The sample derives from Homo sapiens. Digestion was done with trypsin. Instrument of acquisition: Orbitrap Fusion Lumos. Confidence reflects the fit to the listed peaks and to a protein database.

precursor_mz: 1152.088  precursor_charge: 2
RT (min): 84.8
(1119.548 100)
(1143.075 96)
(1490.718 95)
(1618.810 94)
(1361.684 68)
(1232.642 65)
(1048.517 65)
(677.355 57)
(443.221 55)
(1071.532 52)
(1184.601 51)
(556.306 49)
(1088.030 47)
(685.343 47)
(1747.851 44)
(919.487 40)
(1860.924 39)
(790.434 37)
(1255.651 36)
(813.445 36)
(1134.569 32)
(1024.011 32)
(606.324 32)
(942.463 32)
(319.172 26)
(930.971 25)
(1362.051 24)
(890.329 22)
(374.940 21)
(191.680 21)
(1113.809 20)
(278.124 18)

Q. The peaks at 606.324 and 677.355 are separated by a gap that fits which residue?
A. The separation is 71.031, consistent with alanine (A) at residue mass 71.037.

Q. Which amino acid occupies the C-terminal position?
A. Arginine, i.e. R.

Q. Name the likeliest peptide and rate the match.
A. KQADLEKEELAEELASSLSGR, 99%

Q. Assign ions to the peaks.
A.
- y3+, 319.172
- b4+, 443.221
- b5+, 556.306
- y6+, 606.324
- y7+, 677.355
- b6+, 685.343
- y8+, 790.434
- b7+, 813.445
- y9+, 919.487
- y17++, 930.971
- b8+, 942.463
- y19++, 1024.011
- y10+, 1048.517
- b9+, 1071.532
- y20++, 1088.030
- y11+, 1119.548
- precursor-H2O++, 1143.075
- b10+, 1184.601
- y12+, 1232.642
- b11+, 1255.651
- y13+, 1361.684
- y14+, 1490.718
- y15+, 1618.810
- y16+, 1747.851
- y17+, 1860.924

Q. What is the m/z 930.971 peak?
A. The signal at m/z 930.971 is annotated y17++: the last 17 residues (LEKEELAEELASSLSGR), charge 2+.

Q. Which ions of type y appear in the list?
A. y3, y6, y7, y8, y9, y10, y11, y12, y13, y14, y15, y16, y17, y19 and y20.

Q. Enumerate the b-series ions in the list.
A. b4, b5, b6, b7, b8, b9, b10 and b11.